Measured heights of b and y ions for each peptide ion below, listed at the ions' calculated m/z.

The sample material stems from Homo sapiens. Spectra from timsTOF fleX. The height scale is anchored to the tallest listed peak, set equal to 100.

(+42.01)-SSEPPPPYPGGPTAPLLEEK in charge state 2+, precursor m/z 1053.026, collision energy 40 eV
(405.1980, 73) <y3>
(443.1772, 100) <b4>
(518.2820, 63) <y4>
(540.2300, 79) <b5>
(728.4189, 79) <y6>
(799.4560, 30) <y7>
(897.3989, 46) <b8>
(1051.4731, 57) <b10>
(1108.4945, 10) <b11>
(1208.6521, 12) <y12>
(1468.7682, 66) <y14>

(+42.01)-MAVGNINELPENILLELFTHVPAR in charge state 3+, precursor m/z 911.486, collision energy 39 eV
(343.2088, 58) <y3>
(442.2773, 27) <y4>
(515.2283, 32) <b5>
(535.2931, 98) <y9²⁺>
(579.3362, 8) <y5>
(628.3123, 30) <b6>
(648.3771, 70) <y11²⁺>
(680.3839, 17) <y6>
(704.9192, 48) <y12²⁺>
(742.3552, 28) <b7>
(827.4523, 27) <y7>
(871.3978, 37) <b8>
(874.9883, 57) <y15²⁺>
(931.5303, 100) <y16²⁺>
(984.4819, 23) <b9>
(996.0516, 46) <y17²⁺>
(1053.0731, 38) <y18²⁺>
(1069.5789, 14) <y9>
(1109.6151, 44) <y19²⁺>
(1295.7471, 21) <y11>

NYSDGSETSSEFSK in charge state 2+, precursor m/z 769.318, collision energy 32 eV
(510.2558, 70) <y4>
(537.1940, 71) <b5>
(684.3199, 87) <y6>
(753.2686, 100) <b7>
(785.3676, 60) <y7>
(1058.4636, 11) <y10>
(1173.4906, 54) <y11>
(1260.5226, 25) <y12>

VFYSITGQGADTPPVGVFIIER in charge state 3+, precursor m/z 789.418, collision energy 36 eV
(410.2074, 54) <b3>
(417.2456, 38) <y3>
(417.2476, 27) <y7²⁺>
(497.2395, 40) <b4>
(515.3082, 52) <y9²⁺>
(530.3297, 39) <y4>
(563.8346, 94) <y10²⁺>
(610.3235, 64) <b5>
(677.3981, 44) <y5>
(711.3712, 33) <b6>
(735.9012, 49) <y14²⁺>
(768.3926, 59) <b7>
(776.4665, 54) <y6>
(828.4412, 40) <y16²⁺>
(833.4880, 65) <y7>
(878.9650, 44) <y17²⁺>
(896.4512, 88) <b8>
(932.5564, 54) <y8>
(953.4727, 30) <b9>
(1024.5098, 33) <b10>
(1029.6091, 99) <y9>
(1126.6619, 70) <y10>
(1139.5367, 25) <b11>
(1227.7096, 37) <y11>
(1240.5845, 100) <b12>
(1342.7366, 15) <y12>

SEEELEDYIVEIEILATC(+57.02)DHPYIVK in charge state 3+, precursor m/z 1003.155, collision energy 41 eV
(475.1671, 61) <b4>
(588.2512, 82) <b5>
(717.2938, 62) <b6>
(832.3207, 40) <b7>
(836.4424, 39) <y14²⁺>
(950.4979, 65) <y16²⁺>
(1007.0399, 75) <y17²⁺>
(1088.5715, 67) <y18²⁺>
(1132.5455, 39) <y9>
(1210.6063, 31) <y20²⁺>
(1267.1483, 100) <y21²⁺>

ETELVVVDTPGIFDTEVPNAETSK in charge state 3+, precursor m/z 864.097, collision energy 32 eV
(335.1925, 43) <y3>
(360.1401, 100) <b3>
(423.2218, 9) <y8²⁺>
(464.2351, 59) <y4>
(572.2926, 62) <b5>
(671.3610, 59) <b6>
(746.3679, 43) <y7>
(770.4294, 44) <b7>
(802.8937, 51) <y15²⁺>
(845.4363, 45) <y8>
(853.4176, 65) <y16²⁺>
(885.4564, 50) <b8>
(910.9311, 26) <y17²⁺>
(960.4653, 56) <y18²⁺>
(974.4789, 57) <y9>
(986.5041, 67) <b9>
(1009.9995, 48) <y19²⁺>
(1059.5337, 63) <y20²⁺>
(1231.1208, 40) <y23²⁺>
(1253.6624, 41) <b12>
(1337.6219, 21) <y12>
(1515.7577, 38) <b14>

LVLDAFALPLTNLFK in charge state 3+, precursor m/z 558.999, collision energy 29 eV
(416.7500, 47) <y7²⁺>
(512.3079, 28) <b5>
(521.3082, 56) <y4>
(622.3559, 21) <y5>
(659.3763, 25) <b6>
(730.4134, 53) <b7>
(735.4399, 22) <y6>
(832.4927, 100) <y7>
(945.5768, 28) <y8>
(1016.6139, 43) <y9>

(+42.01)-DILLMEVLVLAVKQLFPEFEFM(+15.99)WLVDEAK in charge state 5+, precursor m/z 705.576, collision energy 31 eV
(740.4464, 100) <b13²⁺>
(804.4757, 48) <b14²⁺>
(828.8843, 45) <y13²⁺>
(861.0177, 40) <b15²⁺>
(902.4186, 86) <y14²⁺>
(958.9606, 42) <y15²⁺>
(1022.9899, 39) <y16²⁺>
(1087.0374, 52) <y17²⁺>
(1136.5715, 43) <y18²⁺>
(1351.7905, 29) <b12>
(1425.7467, 34) <b23²⁺>
(1683.9103, 49) <y28²⁺>

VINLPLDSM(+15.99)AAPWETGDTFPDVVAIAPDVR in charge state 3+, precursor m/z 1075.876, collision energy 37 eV
(486.2671, 100) <y4>
(557.3042, 48) <y5>
(670.3882, 80) <y6>
(836.9307, 74) <y16²⁺>
(840.4938, 98) <y8>
(1151.6418, 57) <y11>

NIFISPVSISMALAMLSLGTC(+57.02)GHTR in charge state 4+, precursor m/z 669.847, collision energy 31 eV
(375.2027, 48) <b3>
(451.2191, 37) <y8²⁺>
(470.2470, 48) <y4>
(488.2867, 38) <b4>
(494.7351, 55) <y9²⁺>
(551.2771, 65) <y10²⁺>
(575.3188, 30) <b5>
(616.7974, 100) <y11²⁺>
(630.2776, 42) <y5>
(652.3159, 58) <y12²⁺>
(672.3715, 33) <b6>
(708.8580, 54) <y13²⁺>
(731.3253, 45) <y6>
(744.3765, 54) <y14²⁺>
(771.4399, 37) <b7>
(788.3468, 58) <y7>
(809.8967, 51) <y15²⁺>
(853.4128, 77) <y16²⁺>
(858.4720, 43) <b8>
(901.4308, 6) <y8>
(909.9548, 50) <y17²⁺>
(953.4708, 27) <y18²⁺>
(988.4629, 67) <y9>
(1051.5314, 61) <y20²⁺>
(1058.5880, 50) <b10>
(1095.0474, 39) <y21²⁺>
(1101.5470, 13) <y10>
(1232.5874, 19) <y11>
(1260.6656, 36) <b12>
(1303.6245, 18) <y12>

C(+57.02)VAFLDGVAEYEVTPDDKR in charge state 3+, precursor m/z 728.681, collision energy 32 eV
(260.1064, 47) <b2>
(331.1435, 51) <b3>
(478.2119, 62) <b4>
(533.2678, 54) <y4>
(591.2960, 22) <b5>
(630.3206, 50) <y5>
(731.3682, 39) <y6>
(739.8597, 47) <y13²⁺>
(797.3732, 67) <y14²⁺>
(830.4366, 41) <y7>
(853.9152, 100) <y15²⁺>
(927.4494, 39) <y16²⁺>
(962.9680, 25) <y17²⁺>
(1012.5022, 50) <y18²⁺>
(1251.5852, 37) <y10>